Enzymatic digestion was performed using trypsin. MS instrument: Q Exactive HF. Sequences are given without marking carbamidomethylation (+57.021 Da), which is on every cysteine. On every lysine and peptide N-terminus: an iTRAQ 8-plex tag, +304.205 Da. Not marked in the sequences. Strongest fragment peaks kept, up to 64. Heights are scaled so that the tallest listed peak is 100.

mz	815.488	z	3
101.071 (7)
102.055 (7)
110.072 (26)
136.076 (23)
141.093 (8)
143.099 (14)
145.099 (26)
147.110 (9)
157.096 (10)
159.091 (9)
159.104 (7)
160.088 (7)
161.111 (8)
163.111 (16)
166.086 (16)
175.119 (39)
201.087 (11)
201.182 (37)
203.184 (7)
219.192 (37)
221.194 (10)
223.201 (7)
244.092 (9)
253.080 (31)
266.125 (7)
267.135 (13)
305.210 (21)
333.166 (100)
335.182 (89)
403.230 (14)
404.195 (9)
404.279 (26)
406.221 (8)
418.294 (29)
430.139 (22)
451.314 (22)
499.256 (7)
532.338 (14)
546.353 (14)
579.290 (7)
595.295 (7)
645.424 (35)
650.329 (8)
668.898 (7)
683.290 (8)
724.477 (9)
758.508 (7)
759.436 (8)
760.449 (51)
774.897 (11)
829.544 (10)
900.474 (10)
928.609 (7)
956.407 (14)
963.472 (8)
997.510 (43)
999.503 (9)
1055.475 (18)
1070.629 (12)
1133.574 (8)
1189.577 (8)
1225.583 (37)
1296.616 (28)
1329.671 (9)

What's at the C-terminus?
R, arginine.

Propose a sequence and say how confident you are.
VQILAVSKPPVWDVER [high]

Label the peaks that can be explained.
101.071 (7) [immonium Q]
102.055 (7) [immonium E]
110.072 (26) [?]
136.076 (23) [?]
141.093 (8) [?]
143.099 (14) [?]
145.099 (26) [?]
147.110 (9) [?]
157.096 (10) [?]
159.091 (9) [immonium W]
159.104 (7) [?]
160.088 (7) [?]
161.111 (8) [?]
163.111 (16) [?]
166.086 (16) [?]
175.119 (39) [y1]
201.087 (11) [?]
201.182 (37) [?]
203.184 (7) [?]
219.192 (37) [?]
221.194 (10) [?]
223.201 (7) [?]
244.092 (9) [?]
253.080 (31) [?]
266.125 (7) [?]
267.135 (13) [?]
305.210 (21) [?]
333.166 (100) [?]
335.182 (89) [?]
403.230 (14) [y3]
404.195 (9) [?]
404.279 (26) [b1]
406.221 (8) [?]
418.294 (29) [?]
430.139 (22) [?]
451.314 (22) [?]
499.256 (7) [y8²⁺]
532.338 (14) [b2]
546.353 (14) [?]
579.290 (7) [?]
595.295 (7) [?]
645.424 (35) [b3]
650.329 (8) [?]
668.898 (7) [?]
683.290 (8) [?]
724.477 (9) [b8²⁺]
758.508 (7) [b4]
759.436 (8) [?]
760.449 (51) [?]
774.897 (11) [?]
829.544 (10) [b5]
900.474 (10) [?]
928.609 (7) [b6]
956.407 (14) [?]
963.472 (8) [?]
997.510 (43) [y8]
999.503 (9) [?]
1055.475 (18) [?]
1070.629 (12) [?]
1133.574 (8) [?]
1189.577 (8) [?]
1225.583 (37) [?]
1296.616 (28) [?]
1329.671 (9) [?]

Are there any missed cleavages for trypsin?
None were missed.